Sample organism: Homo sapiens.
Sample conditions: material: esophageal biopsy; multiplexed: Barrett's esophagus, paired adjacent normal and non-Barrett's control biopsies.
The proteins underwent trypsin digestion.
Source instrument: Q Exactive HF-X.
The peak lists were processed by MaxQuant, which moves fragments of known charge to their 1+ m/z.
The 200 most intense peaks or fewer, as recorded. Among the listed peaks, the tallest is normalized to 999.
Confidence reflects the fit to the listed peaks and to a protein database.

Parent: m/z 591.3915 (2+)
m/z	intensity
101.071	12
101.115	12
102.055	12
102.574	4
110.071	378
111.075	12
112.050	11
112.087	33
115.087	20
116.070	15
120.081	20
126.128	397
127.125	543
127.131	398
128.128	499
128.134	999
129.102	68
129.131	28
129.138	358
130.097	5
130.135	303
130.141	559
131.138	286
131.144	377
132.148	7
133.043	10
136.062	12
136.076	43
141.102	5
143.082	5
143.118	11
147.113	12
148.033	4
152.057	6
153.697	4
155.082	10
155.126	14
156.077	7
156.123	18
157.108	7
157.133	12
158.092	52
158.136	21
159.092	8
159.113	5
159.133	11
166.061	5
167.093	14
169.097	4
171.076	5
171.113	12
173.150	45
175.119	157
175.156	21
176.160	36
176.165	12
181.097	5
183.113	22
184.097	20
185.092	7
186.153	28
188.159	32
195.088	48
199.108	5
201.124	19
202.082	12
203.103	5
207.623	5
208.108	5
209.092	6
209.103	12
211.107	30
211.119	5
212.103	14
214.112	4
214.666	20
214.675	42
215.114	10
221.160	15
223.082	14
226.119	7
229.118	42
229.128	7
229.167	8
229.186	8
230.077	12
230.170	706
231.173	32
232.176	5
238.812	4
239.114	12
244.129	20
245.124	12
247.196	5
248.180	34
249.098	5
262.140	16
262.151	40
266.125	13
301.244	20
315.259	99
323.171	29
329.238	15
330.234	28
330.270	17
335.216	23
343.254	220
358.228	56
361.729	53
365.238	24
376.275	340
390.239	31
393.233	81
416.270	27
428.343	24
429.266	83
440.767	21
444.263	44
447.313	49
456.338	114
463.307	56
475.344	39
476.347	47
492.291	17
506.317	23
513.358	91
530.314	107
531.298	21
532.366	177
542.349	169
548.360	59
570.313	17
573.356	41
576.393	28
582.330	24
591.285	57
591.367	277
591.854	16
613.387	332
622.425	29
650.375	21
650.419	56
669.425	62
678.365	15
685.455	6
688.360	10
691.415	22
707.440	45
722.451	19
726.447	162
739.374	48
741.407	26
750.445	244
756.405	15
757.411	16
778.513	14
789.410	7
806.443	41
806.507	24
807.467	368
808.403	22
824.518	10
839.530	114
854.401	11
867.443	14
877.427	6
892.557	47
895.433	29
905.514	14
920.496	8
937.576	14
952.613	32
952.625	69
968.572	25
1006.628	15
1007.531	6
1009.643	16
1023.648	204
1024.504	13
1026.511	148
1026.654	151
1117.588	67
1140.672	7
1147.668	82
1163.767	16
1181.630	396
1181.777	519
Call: [+229.1629]-LIGHGVK[+229.1629] - almost certain
Modified residues: a TMT 6/10/11-plex tag on the N-terminus and a TMT 6/10/11-plex tag on K7
Monoisotopic mass: 1180.7698 Da
Backbone bonds with an ion: 6 of 6
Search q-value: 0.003
From protein: Guanylate-binding protein 6 (GBP6, Q6ZN66)
Position in protein: 614-620
Taxon: Homo sapiens
Order not fixed by the main ion series: none
Peak identities:
ion	m/z
imm. H	110.071
imm. H 13C	111.075
reporter ion	126.128
reporter ion	127.125
reporter ion	127.131
reporter ion	128.128
reporter ion	128.134
reporter ion	129.131
reporter ion	129.138
reporter ion	130.135
reporter ion	130.141
reporter ion	131.138
reporter ion	131.144
reporter ion 13C	132.148
intact tag	230.170
intact tag 13C	231.173
intact tag 13C2	232.176
a1	315.259
y4^2	335.216
b1	343.254
y1	376.275
a2	428.343
b2	456.338
y2	475.344
b3	513.358
y3	532.366
a4	622.425
b4	650.419
y4	669.425
b5	707.440
y5	726.447
a6	778.513
b6	806.507
y6	839.530
p	1181.777